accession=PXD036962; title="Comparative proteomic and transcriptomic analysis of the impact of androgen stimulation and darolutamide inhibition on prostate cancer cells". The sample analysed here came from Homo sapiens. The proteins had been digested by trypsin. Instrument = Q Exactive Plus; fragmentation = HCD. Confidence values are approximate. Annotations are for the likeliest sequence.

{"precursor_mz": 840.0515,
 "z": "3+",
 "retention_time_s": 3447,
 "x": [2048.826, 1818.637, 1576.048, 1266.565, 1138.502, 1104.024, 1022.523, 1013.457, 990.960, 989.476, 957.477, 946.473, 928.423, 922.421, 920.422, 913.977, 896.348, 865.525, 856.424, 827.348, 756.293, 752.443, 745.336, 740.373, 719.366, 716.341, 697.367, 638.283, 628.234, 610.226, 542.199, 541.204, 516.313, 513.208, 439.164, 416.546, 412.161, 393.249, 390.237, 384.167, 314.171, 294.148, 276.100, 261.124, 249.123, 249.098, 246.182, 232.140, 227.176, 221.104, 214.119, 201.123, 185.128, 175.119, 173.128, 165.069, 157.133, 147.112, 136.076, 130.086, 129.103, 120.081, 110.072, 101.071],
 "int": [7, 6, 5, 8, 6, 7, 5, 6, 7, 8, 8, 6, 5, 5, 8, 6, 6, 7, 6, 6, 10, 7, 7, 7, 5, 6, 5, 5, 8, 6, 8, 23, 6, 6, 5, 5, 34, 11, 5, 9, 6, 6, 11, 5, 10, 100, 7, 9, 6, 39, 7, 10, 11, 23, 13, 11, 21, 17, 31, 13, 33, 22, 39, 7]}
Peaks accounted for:
147.112 → y1 +K
246.182 → y2 +V
393.249 → y3 +F
920.422 → y7
989.476 → y18++
249.098 → b2 +[Gln->pyro-Glu]-QH
412.161 → b3 +Y
541.204 → b4 +E
628.234 → b5 +S
756.293 → b7 +GA
129.103 → y1-H2O
130.086 → y1-NH3
719.366 → y6-CH4SO
856.424 → y7-CH4SO
957.477 → y18-CH4SO++
610.226 → b5-H2O
896.348 → b9-H2O
221.104 → a2
384.167 → a3
513.208 → a4
173.128 → int. SL-CO
201.123 → int. SL
276.100 → int. M[Oxidation]Q
101.071 → imm. Q
110.072 → imm. H
120.081 → imm. F
136.076 → imm. Y
Suggested sequence: [Gln->pyro-Glu]-QHYESGAASFHSLSLHM[Oxidation]QDFVK [good, 90%]
Formula: C112H160N30O35S | Mass error: -2.2 ppm | Share of listed intensity explained: 64% | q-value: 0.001 | Source protein: Prenylcysteine oxidase 1-like (PCYOX1L, Q8NBM8) | Protein positions: 75-96 | Observed mass: 2517.133 Da